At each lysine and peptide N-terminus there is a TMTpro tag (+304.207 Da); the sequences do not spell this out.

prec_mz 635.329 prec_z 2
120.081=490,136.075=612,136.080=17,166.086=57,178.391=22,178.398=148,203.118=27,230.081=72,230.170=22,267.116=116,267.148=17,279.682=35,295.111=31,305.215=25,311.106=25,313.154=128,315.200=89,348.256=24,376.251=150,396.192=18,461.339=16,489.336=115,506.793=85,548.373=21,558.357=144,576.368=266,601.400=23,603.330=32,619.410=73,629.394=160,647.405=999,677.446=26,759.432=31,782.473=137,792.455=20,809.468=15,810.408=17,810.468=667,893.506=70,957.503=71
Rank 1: ALSAYM(+15.99)FF
P(correct): 0.99
Modifications: oxidation on M6 | Calculated monoisotopic mass: 1268.6436 Da | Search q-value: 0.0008 | Source protein: Non-histone chromosomal protein 6A (NHP6A, P11632) | Location: 24-31 | Termini: one end was not made by the enzyme | Residues the ladder does not order: none
What each peak is: immonium F 120.081; immonium Y 136.075; y1 166.086; internal M(+15.99)F-CO 267.116; internal M(+15.99)F 295.111; cleaved tag 305.215; internal YM(+15.99) 311.106; y2 313.154; a1 348.256; b1 376.251; y3-CH4SO 396.192; a2 461.339; b2 489.336; a3 548.373; b3-H2O 558.357; b3 576.368; parent-CH4SO^2 603.330; a4 619.410; b4-H2O 629.394; b4 647.405; a5 782.473; b5-H2O 792.455; b5 810.468; b6-CH4SO 893.506; b6 957.503

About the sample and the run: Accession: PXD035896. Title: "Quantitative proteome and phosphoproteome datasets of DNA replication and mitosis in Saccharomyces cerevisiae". Material from Saccharomyces cerevisiae was analysed. The sample: strain: W303; material: cells; genotype: wild type; medium: YEPD (yeast extract, peptone, glucose); method: TMT isobaric labelling. Proteins were proteolysed with trypsin. The peptide ions were fragmented by HCD.